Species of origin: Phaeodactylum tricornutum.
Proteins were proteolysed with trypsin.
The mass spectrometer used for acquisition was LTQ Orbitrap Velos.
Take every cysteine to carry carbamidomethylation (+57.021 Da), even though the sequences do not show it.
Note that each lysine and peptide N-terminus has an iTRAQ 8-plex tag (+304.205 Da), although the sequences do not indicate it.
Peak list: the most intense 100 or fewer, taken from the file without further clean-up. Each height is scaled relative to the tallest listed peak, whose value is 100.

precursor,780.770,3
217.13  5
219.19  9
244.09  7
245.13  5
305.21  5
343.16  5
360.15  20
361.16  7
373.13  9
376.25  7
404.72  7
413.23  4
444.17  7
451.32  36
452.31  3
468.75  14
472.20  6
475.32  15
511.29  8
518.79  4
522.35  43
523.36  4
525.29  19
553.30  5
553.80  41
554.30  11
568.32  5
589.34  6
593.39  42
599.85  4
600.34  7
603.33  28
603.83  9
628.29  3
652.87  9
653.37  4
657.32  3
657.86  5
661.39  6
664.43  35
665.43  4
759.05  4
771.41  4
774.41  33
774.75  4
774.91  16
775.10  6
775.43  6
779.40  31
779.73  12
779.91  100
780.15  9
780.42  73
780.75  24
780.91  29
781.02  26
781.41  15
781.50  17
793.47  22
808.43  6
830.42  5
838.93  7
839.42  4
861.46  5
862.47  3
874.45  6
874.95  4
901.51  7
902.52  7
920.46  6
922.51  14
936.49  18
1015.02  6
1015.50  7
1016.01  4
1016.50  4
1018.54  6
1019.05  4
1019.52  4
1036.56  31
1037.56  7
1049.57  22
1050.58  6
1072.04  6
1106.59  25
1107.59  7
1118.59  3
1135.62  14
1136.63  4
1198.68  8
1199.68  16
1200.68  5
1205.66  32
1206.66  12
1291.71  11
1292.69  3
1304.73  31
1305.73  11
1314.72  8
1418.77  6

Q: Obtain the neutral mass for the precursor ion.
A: (m/z − 1.00728) × 3 = 2339.288 Da.

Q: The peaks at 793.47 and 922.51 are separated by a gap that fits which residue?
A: The two peaks differ by 129.04; this matches glutamate (E), residue mass 129.04.

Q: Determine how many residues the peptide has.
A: 16 residues in total.

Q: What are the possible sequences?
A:
  AVWM(ox)QIGVVNEEAAAK (0.99)

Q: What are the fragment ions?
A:
451.32,y(1)
522.35,y(2)
593.39,y(3)
664.43,y(4)
793.47,y(5)
922.51,y(6)
1036.56,y(7)
518.79,y(7)^2
1135.62,y(8)
568.32,y(8)^2
1291.71,y(10)
376.25,b(1)
475.32,b(2)
661.39,b(3)
808.43,b(4)
936.49,b(5)
1049.57,b(6)
1106.59,b(7)
1205.66,b(8)
1304.73,b(9)
1418.77,b(10)
1018.54,y(7)-18
1019.52,y(7)-17
1118.59,y(8)-17
775.10,parent-17^3
244.09,internal NE
343.16,internal VNE
373.13,internal NEE
444.17,internal NEEA
472.20,internal VNEE
305.21,cleaved tag
523.36,y(2)+i
665.43,y(4)+i
775.43,parent-17^3+i
1037.56,y(7)+i
1050.58,b(6)+i
1107.59,b(7)+i
1136.63,y(8)+i
1206.66,b(8)+i
1305.73,b(9)+i

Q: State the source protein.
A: CoA-binding domain-containing protein (PTTT1_LOCUS14080, A0A8J9X1X9), residues 101 to 116.